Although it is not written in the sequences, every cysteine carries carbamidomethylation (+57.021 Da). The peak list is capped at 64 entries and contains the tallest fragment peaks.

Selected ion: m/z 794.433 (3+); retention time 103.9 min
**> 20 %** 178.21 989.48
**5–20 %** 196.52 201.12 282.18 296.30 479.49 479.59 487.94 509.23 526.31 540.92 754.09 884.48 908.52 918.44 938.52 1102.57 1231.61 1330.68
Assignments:
mz,ion
918.44,y6
989.48,y7
1102.57,y8
1231.61,y9
1330.68,y10
938.52,b9
282.18,internal LPA
Candidates:
1) QLSQSLLPAIVELAEDAK[GG]WR (90%)
Modified residues: a diglycine remnant of ubiquitin on K18
Elemental formula: C106H173N29O33
Calculated monoisotopic mass: 2380.2751 Da
Explained intensity: 35%
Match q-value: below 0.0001
Observed mass: 2380.277 Da

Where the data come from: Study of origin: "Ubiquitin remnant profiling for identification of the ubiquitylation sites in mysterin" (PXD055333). Species sampled: Homo sapiens. Experimental condition: strain: HEK293T; material: cells; genotype: mysterin RING finger and ATPase mutant (H4014N/K2426A/K2775A) overexpression; extract: K-ε-GG ubiquitin remnant peptide enrichment. The peptides come from proteins digested with trypsin. Instrument: Orbitrap Fusion Lumos, HCD.